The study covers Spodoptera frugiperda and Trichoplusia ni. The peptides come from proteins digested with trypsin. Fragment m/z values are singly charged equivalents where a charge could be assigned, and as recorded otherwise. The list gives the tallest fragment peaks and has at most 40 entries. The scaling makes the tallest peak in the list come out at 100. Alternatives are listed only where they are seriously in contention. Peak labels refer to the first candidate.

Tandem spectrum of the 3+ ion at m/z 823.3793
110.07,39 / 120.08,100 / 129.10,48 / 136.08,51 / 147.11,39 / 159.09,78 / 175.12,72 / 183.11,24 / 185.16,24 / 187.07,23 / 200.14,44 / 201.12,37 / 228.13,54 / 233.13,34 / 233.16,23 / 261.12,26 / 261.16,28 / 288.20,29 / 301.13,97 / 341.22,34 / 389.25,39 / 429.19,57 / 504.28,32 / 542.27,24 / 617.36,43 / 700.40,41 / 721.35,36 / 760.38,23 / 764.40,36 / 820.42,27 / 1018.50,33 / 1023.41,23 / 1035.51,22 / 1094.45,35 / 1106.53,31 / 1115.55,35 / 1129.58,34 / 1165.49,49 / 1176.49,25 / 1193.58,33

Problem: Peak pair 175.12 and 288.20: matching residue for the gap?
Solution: Gap of 113.08 observed, consistent with residue mass 113.08 for leucine or isoleucine (L/I).

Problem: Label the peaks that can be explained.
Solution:
120.08	immonium F
301.13	b2
159.09	immonium W
175.12	y1
429.19	b3
136.08	immonium Y
617.36	y5
700.40	y6-CH4SO
389.25	y3
110.07	immonium H
764.40	y6
1115.55	y9-CH4SO
504.28	y4
288.20	y2
261.16	int LF
1176.49	b10
542.27	b4
187.07	int AD
233.16	int LF-CO
760.38	b6

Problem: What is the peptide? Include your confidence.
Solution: {"YHQLFADADDIDNWM[Oxidation]LDTLR": 0.99}

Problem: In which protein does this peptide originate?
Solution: Spectrin beta chain, non-erythrocytic 2 (LOC118267743, A0A9R0DMT1, Spodoptera frugiperda), residues 743 to 762 (other genes whose proteins hold it: 1).

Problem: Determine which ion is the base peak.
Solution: The signal at m/z 120.08 corresponds to immonium F, namely the immonium ion of phenylalanine.

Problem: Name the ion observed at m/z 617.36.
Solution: That peak, m/z 617.36, is y5: the last 5 residues (LDTLR), charge 1+.